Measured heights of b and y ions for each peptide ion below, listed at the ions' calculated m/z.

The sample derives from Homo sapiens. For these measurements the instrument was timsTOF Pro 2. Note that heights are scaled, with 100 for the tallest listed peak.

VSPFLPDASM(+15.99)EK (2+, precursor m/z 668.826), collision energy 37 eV
423.191[15] "y3"
544.313[38] "b5"
581.260[100] "y5"
696.287[54] "y6"
793.340[80] "y7"
827.430[17] "b8"
906.424[54] "y8"
1053.492[26] "y9"
1150.545[46] "y10"
1237.577[13] "y11"

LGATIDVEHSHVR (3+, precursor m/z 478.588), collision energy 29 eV
274.187[21] "y2"
318.172[28] "y5++"
382.694[41] "y6++"
411.246[24] "y3"
432.228[41] "y7++"
489.741[91] "y8++"
498.278[55] "y4"
512.259[18] "b10++"
546.283[40] "y9++"
571.309[46] "b6"
596.807[100] "y10++"
630.323[36] "b12++"
632.326[36] "y11++"
635.337[38] "y5"
660.836[54] "y12++"
764.380[29] "y6"
863.448[45] "y7"
978.475[49] "y8"
1091.559[22] "y9"
1192.607[14] "y10"

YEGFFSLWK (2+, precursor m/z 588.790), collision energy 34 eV
293.113[16] "b2"
333.192[19] "y2"
350.135[9] "b3"
446.276[15] "y3"
497.203[9] "b4"
533.308[44] "y4"
644.271[6] "b5"
680.377[32] "y5"
827.445[15] "y6"
844.388[6] "b7"
884.466[100] "y7"
1013.509[36] "y8"
1030.467[9] "b8"

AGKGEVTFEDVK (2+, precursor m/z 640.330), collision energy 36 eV
314.182[100] "b4"
361.208[89] "y3"
443.225[31] "b5"
490.251[47] "y4"
542.293[75] "b6"
643.341[55] "b7"
738.367[83] "y6"
837.435[40] "y7"
919.452[30] "b9"
966.478[72] "y8"
1023.499[85] "y9"
1034.479[70] "b10"
1133.547[20] "b11"